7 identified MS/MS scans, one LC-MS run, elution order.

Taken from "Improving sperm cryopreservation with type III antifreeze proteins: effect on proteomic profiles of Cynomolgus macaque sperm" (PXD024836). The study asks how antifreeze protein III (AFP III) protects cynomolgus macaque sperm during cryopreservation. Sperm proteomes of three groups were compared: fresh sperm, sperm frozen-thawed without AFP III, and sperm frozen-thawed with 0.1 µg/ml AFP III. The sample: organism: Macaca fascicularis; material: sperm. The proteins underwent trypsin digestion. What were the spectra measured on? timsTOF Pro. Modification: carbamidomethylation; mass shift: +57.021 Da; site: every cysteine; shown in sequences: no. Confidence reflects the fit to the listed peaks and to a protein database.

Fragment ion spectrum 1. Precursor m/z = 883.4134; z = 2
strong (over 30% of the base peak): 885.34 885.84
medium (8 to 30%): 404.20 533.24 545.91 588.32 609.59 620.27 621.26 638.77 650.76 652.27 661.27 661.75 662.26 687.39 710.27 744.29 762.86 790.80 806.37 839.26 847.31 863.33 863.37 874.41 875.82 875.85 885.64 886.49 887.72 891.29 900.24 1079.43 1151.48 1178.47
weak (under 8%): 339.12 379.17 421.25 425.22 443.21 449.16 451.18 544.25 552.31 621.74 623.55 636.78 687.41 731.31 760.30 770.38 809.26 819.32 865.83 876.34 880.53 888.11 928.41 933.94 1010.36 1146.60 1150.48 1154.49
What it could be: {"GPSGPHSPACMVPAATTK": 0.90}
Chemical formula: C74H120N22O24S2
Intensity explained: 16%
Peak labels:
588.32,y6
687.39,y7 +V
762.86,y15^2
806.37,y16^2 +S
533.24,b6
620.27,b7 +S
1079.43,b11
874.41,precursor-H2O^2

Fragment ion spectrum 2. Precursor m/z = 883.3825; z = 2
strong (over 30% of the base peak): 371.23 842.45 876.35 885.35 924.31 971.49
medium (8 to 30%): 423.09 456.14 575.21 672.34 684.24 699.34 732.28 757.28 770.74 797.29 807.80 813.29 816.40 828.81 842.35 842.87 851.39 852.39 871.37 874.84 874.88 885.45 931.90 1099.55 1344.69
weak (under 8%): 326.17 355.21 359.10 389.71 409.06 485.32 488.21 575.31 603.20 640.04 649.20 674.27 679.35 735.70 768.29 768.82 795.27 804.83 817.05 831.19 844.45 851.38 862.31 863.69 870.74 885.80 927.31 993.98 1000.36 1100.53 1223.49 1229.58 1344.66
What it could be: {"CM(ox)DPFQEPCTLPVR": 0.90}
Chemical formula: C74H116N20O24S3
Intensity explained: 36%
Peak labels:
371.23,y3 +PVR
842.45,y7
971.49,y8 +E
1099.55,y9 +Q
672.34,y11^2 +PF
423.09,b3 +CM(ox)D
795.27,b6 +PFQ
924.31,b7 +E
1229.58,y10-NH3
359.10,b3-CH4SO
649.20,b5-H2O
851.38,precursor-CH4SO^2
874.88,precursor-NH3^2
488.21,DPFQ internal

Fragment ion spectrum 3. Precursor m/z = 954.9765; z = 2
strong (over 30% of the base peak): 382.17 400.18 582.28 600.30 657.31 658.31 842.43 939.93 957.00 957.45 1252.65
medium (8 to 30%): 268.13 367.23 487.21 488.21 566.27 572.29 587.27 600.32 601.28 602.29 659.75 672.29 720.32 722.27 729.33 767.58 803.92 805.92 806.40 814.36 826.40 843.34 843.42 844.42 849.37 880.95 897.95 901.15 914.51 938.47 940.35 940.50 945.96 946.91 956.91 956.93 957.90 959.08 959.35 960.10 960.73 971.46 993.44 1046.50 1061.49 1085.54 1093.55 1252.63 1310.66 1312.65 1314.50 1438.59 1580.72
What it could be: {"NPSTSLGPALEPEEVVNR": 0.90}
Chemical formula: C81H133N23O30
Intensity explained: 35%
Peak labels:
842.43,y7
971.46,y8 +E
1252.65,y11 +PAL
805.92,y15^2
897.95,y17^2 +PS
400.18,b4
487.21,b5 +S
600.30,b6 +L
657.31,b7 +G
938.47,b10 +PAL
382.17,b4-H2O
582.28,b6-H2O
572.29,a6
945.96,precursor-H2O^2

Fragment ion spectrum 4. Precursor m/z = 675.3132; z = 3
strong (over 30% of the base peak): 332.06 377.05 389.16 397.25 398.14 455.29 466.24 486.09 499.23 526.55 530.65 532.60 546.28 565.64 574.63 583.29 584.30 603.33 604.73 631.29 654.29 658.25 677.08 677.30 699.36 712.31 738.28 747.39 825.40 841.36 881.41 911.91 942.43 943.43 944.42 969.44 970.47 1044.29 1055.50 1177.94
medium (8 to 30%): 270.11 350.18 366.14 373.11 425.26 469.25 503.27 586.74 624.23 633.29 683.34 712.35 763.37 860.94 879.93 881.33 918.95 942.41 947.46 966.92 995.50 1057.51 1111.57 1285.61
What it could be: {"MGDPNLLEVLTEEGGHANK": 0.90}
Chemical formula: C85H138N24O31S
Intensity explained: 14%
Peak labels:
469.25,y4
583.29,y6 +GG
712.35,y7 +E
841.36,y8 +E
942.43,y9 +T
1055.50,y10 +L
860.94,y16^2

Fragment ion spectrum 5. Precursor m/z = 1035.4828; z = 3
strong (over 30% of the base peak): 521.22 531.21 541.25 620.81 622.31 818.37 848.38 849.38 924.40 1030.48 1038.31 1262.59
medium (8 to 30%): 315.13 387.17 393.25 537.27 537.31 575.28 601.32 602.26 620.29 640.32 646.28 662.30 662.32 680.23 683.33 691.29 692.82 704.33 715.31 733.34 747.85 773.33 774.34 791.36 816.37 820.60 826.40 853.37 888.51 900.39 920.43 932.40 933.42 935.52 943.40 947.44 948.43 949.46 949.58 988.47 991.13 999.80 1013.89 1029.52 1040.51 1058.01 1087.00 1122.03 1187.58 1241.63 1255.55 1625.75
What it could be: {"DAQSFLEAAGTTNFPANEPPVVPDESCLK": 0.90}
Chemical formula: C135H206N34O48S
Intensity explained: 27%
Peak labels:
848.38,y7
947.44,y8 +V
620.81,y11^2 +PPV
826.40,y15^2
1058.01,y19^2
1122.03,y21^2 +AG
315.13,b3 +DAQ
662.32,b6 +SFL
791.36,b7 +E
933.42,b9 +AA
733.34,y13-H2O^2
948.43,y17-NH3^2
773.33,b7-H2O
774.34,b7-NH3
393.25,PPVV internal
849.38,y7 isotope

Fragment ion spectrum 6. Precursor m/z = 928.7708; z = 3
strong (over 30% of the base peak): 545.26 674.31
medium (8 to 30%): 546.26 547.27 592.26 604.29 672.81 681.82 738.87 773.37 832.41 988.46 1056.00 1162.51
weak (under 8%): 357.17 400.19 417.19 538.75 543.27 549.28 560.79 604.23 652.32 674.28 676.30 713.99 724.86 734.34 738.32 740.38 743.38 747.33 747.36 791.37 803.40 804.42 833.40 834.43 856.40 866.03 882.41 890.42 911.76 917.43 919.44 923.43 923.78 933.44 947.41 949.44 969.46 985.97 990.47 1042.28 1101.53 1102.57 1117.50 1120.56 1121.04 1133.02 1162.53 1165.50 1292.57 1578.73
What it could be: {"QNYVDLVSSLSSSLESSSQVEPGTDR": 0.90}
Chemical formula: C115H186N32O48
Intensity explained: 42%
Peak labels:
545.26,y5
674.31,y6 +E
773.37,y7 +V
988.46,y9 +SQ
1162.53,y11 +SS
1578.73,y15
933.44,y18^2 +SLS
832.41,b7
919.44,b8 +S
1101.53,b10-H2O
804.42,a7
357.17,QVE internal

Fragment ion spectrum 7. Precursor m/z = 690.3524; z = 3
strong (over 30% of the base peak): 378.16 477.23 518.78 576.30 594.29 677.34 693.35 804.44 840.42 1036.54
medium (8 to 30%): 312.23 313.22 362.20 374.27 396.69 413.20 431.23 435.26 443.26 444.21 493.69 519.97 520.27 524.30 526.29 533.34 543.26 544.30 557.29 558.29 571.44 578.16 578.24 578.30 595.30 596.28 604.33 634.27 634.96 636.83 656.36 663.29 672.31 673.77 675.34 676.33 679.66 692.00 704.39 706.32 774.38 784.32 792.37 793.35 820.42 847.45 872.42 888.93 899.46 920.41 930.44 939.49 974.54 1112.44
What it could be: {"DVYVVTDQIPVFVTMSQK": 0.99}
Chemical formula: C94H149N21O29S
Intensity explained: 50%
Peak labels:
362.20,y3 +SQK
594.29,y5 +TM
693.35,y6 +V
840.42,y7 +F
939.49,y8 +V
1036.54,y9 +P
518.78,y9^2
378.16,b3 +DVY
477.23,b4 +V
576.30,b5 +V
677.34,b6 +T
792.37,b7 +D
920.41,b8 +Q
675.34,y6-H2O
676.33,y6-NH3
558.29,b5-H2O
444.21,VTDQ internal